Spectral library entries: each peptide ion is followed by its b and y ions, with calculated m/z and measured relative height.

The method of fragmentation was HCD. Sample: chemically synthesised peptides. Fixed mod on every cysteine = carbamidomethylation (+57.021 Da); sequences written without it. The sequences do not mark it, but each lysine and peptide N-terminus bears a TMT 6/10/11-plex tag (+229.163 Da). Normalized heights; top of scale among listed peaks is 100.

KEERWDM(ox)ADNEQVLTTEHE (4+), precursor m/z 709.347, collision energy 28
148.060 | 6 "y1"
258.108 | 2 "y4²⁺"
285.119 | 41 "y2"
294.218 | 2 "b1²⁺"
358.739 | 3 "b2²⁺"
365.174 | 3 "y6²⁺"
414.162 | 8 "y3"
423.260 | 1 "b3²⁺"
434.912 | 19 "b6³⁺"
478.738 | 1 "y8²⁺"
483.924 | 2 "b7³⁺"
515.210 | 16 "y4"
545.945 | 31 "b9³⁺"
583.959 | 16 "b10³⁺"
616.257 | 43 "y5"
626.973 | 45 "b11³⁺"
651.864 | 11 "b6²⁺"
669.660 | 100 "b12³⁺"
702.682 | 58 "b13³⁺"
729.341 | 65 "y6"
740.377 | 18 "b14³⁺"
760.900 | 2 "b8²⁺"
774.060 | 3 "b15³⁺"
818.414 | 7 "b9²⁺"
828.410 | 26 "y7"
875.435 | 7 "b10²⁺"
939.956 | 15 "b11²⁺"
956.468 | 8 "y8"
1003.986 | 26 "b12²⁺"
1053.520 | 12 "b13²⁺"
1110.062 | 2 "b14²⁺"
1199.554 | 3 "y10"

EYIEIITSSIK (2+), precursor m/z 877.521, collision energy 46
359.213 | 100 "b1"
376.276 | 32 "y1"
489.360 | 8 "y2"
522.276 | 77 "b2"
576.392 | 8 "y3"
635.360 | 36 "b3"
663.424 | 7 "y4"
764.403 | 70 "b4"
877.487 | 16 "b5"
990.571 | 4 "b6"

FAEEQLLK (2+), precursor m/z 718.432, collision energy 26
376.276 | 100 "y1"
377.239 | 54 "b1"
448.276 | 35 "b2"
489.360 | 48 "y2"
577.318 | 50 "b3"
602.444 | 26 "y3"
706.361 | 46 "b4"
730.502 | 36 "y4"
834.419 | 47 "b5"
859.545 | 33 "y5"
947.504 | 46 "b6"
988.588 | 28 "y6"
1059.625 | 62 "y7"
1060.588 | 80 "b7"

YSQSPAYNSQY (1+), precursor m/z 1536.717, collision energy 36
393.234 | 56 "b1"
480.266 | 59 "b2"
608.324 | 100 "b3"
695.356 | 98 "b4"
792.409 | 9 "b5"
842.368 | 4 "y7"
863.446 | 42 "b6"
1026.509 | 17 "b7"
1140.552 | 19 "b8"
1227.584 | 7 "b9"